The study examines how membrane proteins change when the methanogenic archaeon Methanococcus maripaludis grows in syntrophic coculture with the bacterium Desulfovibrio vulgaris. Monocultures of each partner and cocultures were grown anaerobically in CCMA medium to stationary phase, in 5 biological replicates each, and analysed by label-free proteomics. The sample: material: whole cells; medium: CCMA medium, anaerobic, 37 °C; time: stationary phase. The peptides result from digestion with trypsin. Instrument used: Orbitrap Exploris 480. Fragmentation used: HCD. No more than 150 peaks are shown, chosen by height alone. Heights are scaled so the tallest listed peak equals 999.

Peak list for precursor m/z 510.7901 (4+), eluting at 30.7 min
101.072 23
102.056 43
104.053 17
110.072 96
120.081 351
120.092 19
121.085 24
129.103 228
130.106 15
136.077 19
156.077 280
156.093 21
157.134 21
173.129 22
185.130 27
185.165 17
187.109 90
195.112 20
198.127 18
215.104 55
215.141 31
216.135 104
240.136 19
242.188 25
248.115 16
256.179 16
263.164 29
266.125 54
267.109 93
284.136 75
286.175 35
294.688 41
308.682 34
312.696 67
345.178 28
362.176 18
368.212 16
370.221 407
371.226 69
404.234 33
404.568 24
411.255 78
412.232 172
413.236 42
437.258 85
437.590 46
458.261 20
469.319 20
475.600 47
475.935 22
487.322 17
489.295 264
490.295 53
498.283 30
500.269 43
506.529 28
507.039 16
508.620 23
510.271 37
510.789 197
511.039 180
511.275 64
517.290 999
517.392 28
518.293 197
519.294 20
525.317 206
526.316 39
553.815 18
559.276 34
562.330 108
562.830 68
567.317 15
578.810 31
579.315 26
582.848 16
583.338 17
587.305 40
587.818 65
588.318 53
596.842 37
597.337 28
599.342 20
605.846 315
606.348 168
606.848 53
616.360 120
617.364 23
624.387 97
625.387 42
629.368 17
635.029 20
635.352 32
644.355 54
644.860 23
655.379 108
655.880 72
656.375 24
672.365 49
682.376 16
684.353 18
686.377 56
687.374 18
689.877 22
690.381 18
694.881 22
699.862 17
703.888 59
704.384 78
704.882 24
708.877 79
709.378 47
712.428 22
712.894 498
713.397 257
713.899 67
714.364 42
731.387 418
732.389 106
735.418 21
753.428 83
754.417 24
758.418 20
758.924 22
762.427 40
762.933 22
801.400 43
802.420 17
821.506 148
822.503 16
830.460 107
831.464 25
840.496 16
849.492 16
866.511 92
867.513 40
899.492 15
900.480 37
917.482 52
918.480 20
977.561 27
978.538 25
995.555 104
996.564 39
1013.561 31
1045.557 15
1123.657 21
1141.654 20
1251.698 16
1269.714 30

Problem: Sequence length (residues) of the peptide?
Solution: Residues: 17.

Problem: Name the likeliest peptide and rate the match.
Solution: RVNFVDVSKELEVLKQH (almost certain)

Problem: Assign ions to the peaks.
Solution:
- imm(Q), 101.072
- imm(E), 102.056
- imm(H), 110.072
- imm(F), 120.081
- imm(F) M+1, 121.085
- y1, 156.077
- int VS, 187.109
- int VD, 215.104
- int SK, 216.135
- int LK, 242.188
- b2, 256.179
- y4^2, 263.164
- y2-H2O, 266.125
- y2-NH3, 267.109
- y2, 284.136
- b5^2, 308.682
- y5^2, 312.696
- int SKE, 345.178
- y6-H2O^2, 368.212
- b3, 370.221
- b3 M+1, 371.226
- y10^3, 404.234
- y10^3 M+1, 404.568
- y3, 412.232
- y3 M+1, 413.236
- y11^3, 437.258
- y11^3 M+1, 437.590
- int SKEL, 458.261
- int VLKQ, 469.319
- y12^3, 475.600
- y12^3 M+1, 475.935
- a4, 489.295
- a4 M+1, 490.295
- y8^2, 498.283
- b4-NH3, 500.269
- precursor-NH3^4, 506.529
- y13^3, 508.620
- precursor^4, 510.789
- precursor^4 M+1, 511.039
- b4, 517.290
- b4 M+1, 518.293
- b4 M+2, 519.294
- y4, 525.317
- y4 M+1, 526.316
- y9-NH3^2, 553.815
- y9^2, 562.330
- y9^2 M+1, 562.830
- b10-H2O^2, 578.810
- b10-H2O^2 M+1, 579.315
- b10^2, 587.818
- b10^2 M+1, 588.318
- y10-H2O^2, 596.842
- y10^2, 605.846
- y10^2 M+1, 606.348
- y10^2 M+2, 606.848
- b5, 616.360
- b5 M+1, 617.364
- y5, 624.387
- y5 M+1, 625.387
- b11-H2O^2, 635.352
- b11^2, 644.355
- b11^2 M+1, 644.860
- y11^2, 655.379
- y11^2 M+1, 655.880
- y12-H2O^2, 703.888
- y12-NH3^2, 704.384
- y12-NH3^2 M+1, 704.882
- b12^2, 708.877
- b12^2 M+1, 709.378
- y12^2, 712.894
- y12^2 M+1, 713.397
- y12^2 M+2, 713.899
- b6-NH3, 714.364
- b6, 731.387
- b6 M+1, 732.389
- y6-H2O, 735.418
- y6, 753.428
- b13^2, 758.418
- b13^2 M+1, 758.924
- y13^2, 762.427
- y13^2 M+1, 762.933
- b7, 830.460
- b7 M+1, 831.464
- y7-NH3, 849.492
- y7, 866.511
- y7 M+1, 867.513
- b8, 917.482
- b8 M+1, 918.480
- y8-NH3, 978.538
- y8, 995.555
- y8 M+1, 996.564
- y9, 1123.657
- b11-H2O, 1269.714

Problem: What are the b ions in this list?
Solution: b2, b3, b4, b5, b6, b7, b8, b10, b11, b12 and b13.

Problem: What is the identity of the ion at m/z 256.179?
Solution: The ion b2 accounts for m/z 256.179: the first 2 residues (RV), charge 1+.

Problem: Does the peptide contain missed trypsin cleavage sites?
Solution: Yes: after R1, K9 and K15 (3 in all).